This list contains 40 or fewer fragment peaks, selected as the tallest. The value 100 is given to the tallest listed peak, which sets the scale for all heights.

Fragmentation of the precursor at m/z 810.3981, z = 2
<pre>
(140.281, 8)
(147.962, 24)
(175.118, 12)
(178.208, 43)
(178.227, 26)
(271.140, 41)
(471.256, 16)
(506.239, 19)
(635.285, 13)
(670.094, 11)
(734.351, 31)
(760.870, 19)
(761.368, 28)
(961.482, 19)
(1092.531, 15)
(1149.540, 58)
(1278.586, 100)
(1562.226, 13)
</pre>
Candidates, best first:
1. VK[+114.0429]EGMNIVEAMER (near certain, 99%)
Modifications: a diglycine remnant of ubiquitin on K2; Chemical formula: C66H114N20O23S2; Calculated mass: 1618.7807 Da; Matched intensity: 67%; Cleavages seen: 9 of 12; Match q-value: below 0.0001; Precursor neutral mass: 1618.782 Da
Fragment annotation: 1278.586 = y11 | 1149.540 = y10 | 734.351 = y6 | 761.368 = y12 2+ isotope | 506.239 = y4 | 961.482 = y8 | 760.870 = y12 2+ | 471.256 = b3 | 1092.531 = y9 | 635.285 = y5 | 175.118 = y1

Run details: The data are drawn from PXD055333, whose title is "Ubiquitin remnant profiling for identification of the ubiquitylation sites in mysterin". Species: Homo sapiens. The sample was digested using trypsin. MS2 spectra: HCD, acquired on Orbitrap Fusion Lumos.